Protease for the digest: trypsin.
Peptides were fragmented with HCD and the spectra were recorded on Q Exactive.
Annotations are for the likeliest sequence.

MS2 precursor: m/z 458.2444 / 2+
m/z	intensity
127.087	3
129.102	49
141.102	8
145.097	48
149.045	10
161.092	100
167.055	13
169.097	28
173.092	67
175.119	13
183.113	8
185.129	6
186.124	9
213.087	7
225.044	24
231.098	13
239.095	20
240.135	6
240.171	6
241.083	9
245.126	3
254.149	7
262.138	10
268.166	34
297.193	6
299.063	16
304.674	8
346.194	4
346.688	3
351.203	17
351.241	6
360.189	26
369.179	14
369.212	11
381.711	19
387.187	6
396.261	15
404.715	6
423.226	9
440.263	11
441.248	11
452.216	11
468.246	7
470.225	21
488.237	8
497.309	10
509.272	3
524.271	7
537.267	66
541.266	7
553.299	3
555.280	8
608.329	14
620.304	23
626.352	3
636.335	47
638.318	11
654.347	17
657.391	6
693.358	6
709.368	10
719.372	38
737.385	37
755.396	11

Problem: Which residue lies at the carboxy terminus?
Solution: That is alanine (A).

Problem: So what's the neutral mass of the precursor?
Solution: Using (m/z − 1.00728) × 2, the mass is 914.474 Da.

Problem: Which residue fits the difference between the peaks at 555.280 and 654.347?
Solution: Here the gap is 99.067, a match for valine (V) with its residue mass of 99.068.

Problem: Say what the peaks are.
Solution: 161.092 y2; 231.098 a2; 241.083 b2-H2O; 262.138 y3; 268.166 int PAV; 297.193 int KPA; 369.179 b3-H2O; 369.212 int PAVT; 387.187 b3; 396.261 int KPAV; 404.715 b8-H2O++; 537.267 b5-H2O; 555.280 b5; 626.352 a6; 636.335 b6-H2O; 654.347 b6; 657.391 y7; 737.385 b7-H2O; 755.396 b7

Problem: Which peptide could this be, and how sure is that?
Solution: EEKPAVTAA
Confidence: near certain, 98%

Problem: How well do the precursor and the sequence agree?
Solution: The m/z calculates to 458.2427, so the error is +3.6 ppm.